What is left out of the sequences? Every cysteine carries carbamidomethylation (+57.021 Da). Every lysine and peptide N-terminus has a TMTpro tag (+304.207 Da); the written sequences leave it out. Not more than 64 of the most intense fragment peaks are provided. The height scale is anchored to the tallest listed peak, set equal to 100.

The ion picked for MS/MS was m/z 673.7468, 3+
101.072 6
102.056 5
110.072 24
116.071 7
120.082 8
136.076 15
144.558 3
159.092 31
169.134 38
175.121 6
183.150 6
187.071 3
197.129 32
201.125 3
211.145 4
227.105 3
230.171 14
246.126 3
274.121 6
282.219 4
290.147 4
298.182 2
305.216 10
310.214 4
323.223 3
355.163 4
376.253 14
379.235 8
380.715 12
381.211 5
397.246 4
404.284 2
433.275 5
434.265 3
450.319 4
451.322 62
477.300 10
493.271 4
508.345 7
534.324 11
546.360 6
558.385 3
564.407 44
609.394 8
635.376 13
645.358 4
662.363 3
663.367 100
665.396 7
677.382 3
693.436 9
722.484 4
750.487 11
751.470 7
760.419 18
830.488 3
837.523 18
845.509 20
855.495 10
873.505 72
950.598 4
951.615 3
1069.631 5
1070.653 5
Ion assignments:
y1 +K	451.322
y2 +L	564.407
y3 +W	750.487
y4 +S	837.523
y5 +I	950.598
b1 +A	376.253
b2 +T	477.300
b3 +G	534.324
b4 +E	663.367
b5 +P	760.419
b6 +L	873.505
b8 +PV	1069.631
b4-H2O	645.358
b6-H2O	855.495
a6	845.509
int. PV-CO	169.134
int. PL-CO	183.150
int. GE	187.071
int. PV	197.129
int. IS	201.125
int. PL	211.145
int. EP	227.105
int. SW-CO	246.126
int. SW	274.121
int. LPV	310.214
int. PVIS	397.246
imm. E	102.056
imm. W	159.092
whole tag	305.216
Ranking: {"ATGEPLPVISWLK": "99%"}
PTMs: only the fixed ones
Monoisotopic mass: 2018.2061 Da
Error: +6.1 ppm
Share of listed intensity explained: 71%
Cleavages seen: 11 of 12
From protein: Roundabout homolog 2 (Robo2, Q7TPD3)
Taxon: Mus musculus
Order taken from the database: P7-V8

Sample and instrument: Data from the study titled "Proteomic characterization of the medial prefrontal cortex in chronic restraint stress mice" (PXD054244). Biological source: Mus musculus. The proteins underwent trypsin digestion. Mass spectrometer: Orbitrap Fusion Lumos.